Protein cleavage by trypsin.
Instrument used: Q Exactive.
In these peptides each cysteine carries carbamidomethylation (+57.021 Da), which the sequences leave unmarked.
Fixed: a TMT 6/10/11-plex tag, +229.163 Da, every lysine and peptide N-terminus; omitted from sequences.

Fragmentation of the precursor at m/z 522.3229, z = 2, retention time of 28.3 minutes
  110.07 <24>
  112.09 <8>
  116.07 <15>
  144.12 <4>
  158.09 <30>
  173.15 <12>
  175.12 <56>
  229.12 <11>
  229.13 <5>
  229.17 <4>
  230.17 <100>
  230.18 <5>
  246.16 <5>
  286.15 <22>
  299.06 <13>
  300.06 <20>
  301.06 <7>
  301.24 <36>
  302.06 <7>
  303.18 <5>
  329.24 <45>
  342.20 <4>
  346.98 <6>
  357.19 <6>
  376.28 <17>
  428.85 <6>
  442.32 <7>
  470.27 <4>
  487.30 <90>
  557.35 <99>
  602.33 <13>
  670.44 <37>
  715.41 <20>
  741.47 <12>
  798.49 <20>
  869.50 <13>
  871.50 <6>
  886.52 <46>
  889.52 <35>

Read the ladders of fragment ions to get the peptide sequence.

The precursor's neutral mass is 1042.631 Da, given m/z 522.3229 and charge 2+.

With water plus a proton (19.018) as the starting point, the y ladder from the C-terminus reads:
y1 175.12: +156.10 = R
y2 246.16: +71.04 = A
y3 303.18: +57.02 = G
y5 487.30: +184.12 = maybe A + L/I; order not shown
y6 602.33: +115.03 = D
y7 715.41: +113.08 = L/I
What is left from the last y ion to MH+: 328.23 = V with the terminal +229.16

b ladder as read from the N-terminus, with a proton (1.007) as the base:
b1 329.24: +328.23 = V with the terminal +229.16
b2 442.32: +113.08 = L/I
b3 557.35: +115.03 = D
b4 670.44: +113.09 = L/I
b5 741.47: +71.03 = A
b6 798.49: +57.02 = G
MH+ minus water minus the last b ion: 227.14 = maybe A + R, or L/I + N, or Q + V; order not shown

The matching sequence is VIDLAGAR, which has a calculated mass of 1042.634 Da. The ladders do not distinguish L from I.

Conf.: 99%
Fragment annotation: 112.09 [imm R-NH3] | 158.09 [y1-NH3] | 175.12 [y1] | 229.12 [int. ID] | 229.13 [y2-NH3] | 230.17 [cleaved tag] | 246.16 [y2] | 286.15 [y3-NH3] | 301.24 [a1] | 303.18 [y3] | 329.24 [b1] | 342.20 [int. IDL] | 357.19 [y4-NH3] | 442.32 [b2] | 470.27 [y5-NH3] | 487.30 [y5] | 557.35 [b3] | 602.33 [y6] | 670.44 [b4] | 715.41 [y7] | 741.47 [b5] | 798.49 [b6]